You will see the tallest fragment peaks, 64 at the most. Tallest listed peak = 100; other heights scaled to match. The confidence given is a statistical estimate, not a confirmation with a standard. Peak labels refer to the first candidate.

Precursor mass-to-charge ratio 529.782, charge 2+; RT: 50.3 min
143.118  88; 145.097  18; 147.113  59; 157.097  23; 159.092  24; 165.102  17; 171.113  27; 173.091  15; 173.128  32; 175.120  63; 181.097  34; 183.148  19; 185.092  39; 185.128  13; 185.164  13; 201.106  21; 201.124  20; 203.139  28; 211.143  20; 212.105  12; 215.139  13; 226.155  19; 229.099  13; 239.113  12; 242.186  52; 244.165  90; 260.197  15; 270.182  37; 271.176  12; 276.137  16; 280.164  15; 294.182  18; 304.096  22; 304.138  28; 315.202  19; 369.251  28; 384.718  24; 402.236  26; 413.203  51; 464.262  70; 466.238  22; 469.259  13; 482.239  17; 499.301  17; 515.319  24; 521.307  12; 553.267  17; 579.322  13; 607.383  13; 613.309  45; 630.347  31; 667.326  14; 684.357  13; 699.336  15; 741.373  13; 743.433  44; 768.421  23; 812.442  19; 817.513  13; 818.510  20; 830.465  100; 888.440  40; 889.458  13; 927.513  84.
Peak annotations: 147.113: y(1), 201.106: a(2), 226.155: y(2)-18, 229.099: b(2), 244.165: y(2), 315.202: y(3), 402.236: y(4), 413.203: internal PSLD, 464.262: y(9)(2+), 515.319: y(5), 613.309: y(6)-17, 630.347: y(6), 743.433: y(7), 812.442: y(8)-18, 830.465: y(8), 927.513: y(9)
Rank 1: MPSLDISAPK (prob. 0.99)
Intensity explained: 40%; Bond coverage: 9 of 9; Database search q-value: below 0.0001; Neutral mass: 1057.549 Da; Order not fixed by the main ion series: none

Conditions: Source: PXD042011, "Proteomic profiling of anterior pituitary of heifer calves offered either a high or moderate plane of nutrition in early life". The sample analysed here came from Bos taurus. Sample details: material: anterior pituitary; time: 21 weeks of age. Peptides were produced with trypsin as the protease. Instrument = Q Exactive HF; fragmentation = HCD.